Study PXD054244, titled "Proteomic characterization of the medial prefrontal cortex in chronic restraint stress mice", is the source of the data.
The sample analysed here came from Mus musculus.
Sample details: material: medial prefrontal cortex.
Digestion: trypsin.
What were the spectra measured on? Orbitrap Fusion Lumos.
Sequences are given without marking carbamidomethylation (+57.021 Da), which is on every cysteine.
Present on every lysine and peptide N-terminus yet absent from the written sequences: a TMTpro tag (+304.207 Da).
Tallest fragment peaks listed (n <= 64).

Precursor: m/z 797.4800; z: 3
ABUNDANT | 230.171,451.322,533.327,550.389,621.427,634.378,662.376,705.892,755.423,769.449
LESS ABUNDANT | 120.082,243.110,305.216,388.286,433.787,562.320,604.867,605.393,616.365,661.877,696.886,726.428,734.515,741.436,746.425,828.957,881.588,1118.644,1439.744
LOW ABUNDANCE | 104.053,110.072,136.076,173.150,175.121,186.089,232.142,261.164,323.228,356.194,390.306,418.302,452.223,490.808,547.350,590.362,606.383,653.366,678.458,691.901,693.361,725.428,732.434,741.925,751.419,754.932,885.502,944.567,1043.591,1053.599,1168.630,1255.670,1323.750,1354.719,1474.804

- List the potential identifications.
  KEGGLDDSVFIAVK, 99%

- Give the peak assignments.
  451.322 → y1 +K
550.389 → y2 +V
621.427 → y3 +A
734.515 → y4 +I
881.588 → y5 +F
433.787 → b2²⁺ +KE
490.808 → b4²⁺ +GG
547.350 → b5²⁺ +L
604.867 → b6²⁺ +D
1323.750 → b7 +D
662.376 → b7²⁺
705.892 → b8²⁺ +S
755.423 → b9²⁺ +V
828.957 → b10²⁺ +F
885.502 → b11²⁺ +I
725.428 → y11-H2O²⁺
653.366 → b7-H2O²⁺
696.886 → b8-H2O²⁺
746.425 → b9-H2O²⁺
120.082 → immonium F
305.216 → cleaved tag

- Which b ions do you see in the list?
  b2, b4, b5, b6, b7, b8, b9, b10 and b11.

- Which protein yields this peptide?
  PDZ domain-containing protein 8 (Pdzd8, B9EJ80), residues 997 to 1010.